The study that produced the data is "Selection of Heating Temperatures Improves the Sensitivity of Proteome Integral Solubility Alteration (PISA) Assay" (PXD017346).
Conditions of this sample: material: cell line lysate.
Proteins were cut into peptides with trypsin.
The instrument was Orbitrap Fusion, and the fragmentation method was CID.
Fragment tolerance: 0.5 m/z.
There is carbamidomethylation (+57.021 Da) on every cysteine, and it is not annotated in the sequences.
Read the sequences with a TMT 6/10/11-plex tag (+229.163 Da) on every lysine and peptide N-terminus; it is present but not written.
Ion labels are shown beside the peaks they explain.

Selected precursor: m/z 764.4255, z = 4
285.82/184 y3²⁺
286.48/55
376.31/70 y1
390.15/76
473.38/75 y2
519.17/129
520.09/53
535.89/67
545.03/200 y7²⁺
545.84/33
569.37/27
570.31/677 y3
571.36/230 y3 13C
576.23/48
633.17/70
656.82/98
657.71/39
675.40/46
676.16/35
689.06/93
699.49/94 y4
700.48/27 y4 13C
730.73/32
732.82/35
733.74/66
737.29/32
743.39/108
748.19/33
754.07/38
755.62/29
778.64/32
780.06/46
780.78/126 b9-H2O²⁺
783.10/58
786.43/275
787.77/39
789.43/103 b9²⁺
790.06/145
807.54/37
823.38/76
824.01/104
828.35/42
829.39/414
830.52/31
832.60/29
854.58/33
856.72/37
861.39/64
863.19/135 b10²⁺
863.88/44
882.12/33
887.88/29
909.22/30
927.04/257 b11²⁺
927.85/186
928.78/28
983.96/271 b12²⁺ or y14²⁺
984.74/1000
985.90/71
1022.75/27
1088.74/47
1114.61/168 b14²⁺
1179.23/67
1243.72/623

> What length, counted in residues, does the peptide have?
19 amino acid residues.

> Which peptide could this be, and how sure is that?
KYEPIFLDIFQNPYEEPPK
How sure: almost certain
Alternatives: n/a